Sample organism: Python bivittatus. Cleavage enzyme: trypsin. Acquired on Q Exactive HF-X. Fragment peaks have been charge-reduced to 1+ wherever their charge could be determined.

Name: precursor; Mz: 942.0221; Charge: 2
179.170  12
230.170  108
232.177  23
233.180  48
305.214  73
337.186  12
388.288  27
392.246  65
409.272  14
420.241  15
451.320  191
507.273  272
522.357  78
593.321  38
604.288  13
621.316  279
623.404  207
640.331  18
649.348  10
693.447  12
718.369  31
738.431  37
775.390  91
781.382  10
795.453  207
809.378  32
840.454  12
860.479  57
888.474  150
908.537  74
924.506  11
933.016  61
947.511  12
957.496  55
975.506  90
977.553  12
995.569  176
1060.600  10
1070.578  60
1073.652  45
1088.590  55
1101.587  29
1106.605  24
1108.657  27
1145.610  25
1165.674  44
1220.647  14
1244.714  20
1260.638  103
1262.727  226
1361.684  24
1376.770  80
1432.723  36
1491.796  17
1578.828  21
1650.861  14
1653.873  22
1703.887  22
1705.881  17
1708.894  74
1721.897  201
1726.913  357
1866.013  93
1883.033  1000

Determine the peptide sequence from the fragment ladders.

Neutral mass 1882.030 Da (precursor m/z 942.0221, 2+).

Here is the y series, read from the C-terminus and starting from water plus a proton (19.018):
y1 451.320: +432.302 = K(+304.21)
y2 522.357: +71.037 = A
y3 623.404: +101.047 = T
y4 738.431: +115.027 = D
y5 795.453: +57.022 = G
y6 908.537: +113.084 = L/I
y7 995.569: +87.032 = S
y8 1108.657: +113.088 = L/I
y9 1165.674: +57.017 = G
y10 1262.727: +97.053 = P
y11 1376.770: +114.043 = N
y12 1491.796: +115.026 = D
Remainder from the last y ion to MH+: 391.24 = S with the terminal +304.21

From the N-terminus, the b series, with one proton (1.007) as its origin:
b1 392.246: +391.239 = S with the terminal +304.21
b2 507.273: +115.027 = D
b3 621.316: +114.043 = N
b4 718.369: +97.053 = P
b5 775.390: +57.021 = G
b6 888.474: +113.084 = L/I
b7 975.506: +87.032 = S
b8 1088.590: +113.084 = L/I
b9 1145.610: +57.020 = G
b10 1260.638: +115.028 = D
b11 1361.684: +101.046 = T
b12 1432.723: +71.039 = A
Remainder from the last b ion to MH+ minus water: 432.30 = K(+304.21)

The sequence assigned to this spectrum is [+304.2071]-SDNPGLSIGDTAK[+304.2071], and its computed mass is 1882.029 Da. The mass differences alone cannot distinguish L from I.

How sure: 0.99
Peak annotations:
whole tag	305.214
b1	392.246
y1	451.320
b2	507.273
y2	522.357
a3	593.321
b3-17	604.288
b3	621.316
y3	623.404
b4	718.369
y4	738.431
b5	775.390
y5	795.453
a6	860.479
b6	888.474
y6	908.537
prec-18^2	933.016
a7	947.511
b7-18	957.496
b7	975.506
y7-18	977.553
y7	995.569
a8	1060.600
b8-18	1070.578
b8	1088.590
y8	1108.657
b9	1145.610
y9	1165.674
y10-18	1244.714
b10	1260.638
y10	1262.727
b11	1361.684
y11	1376.770
b12	1432.723
y12	1491.796
prec	1883.033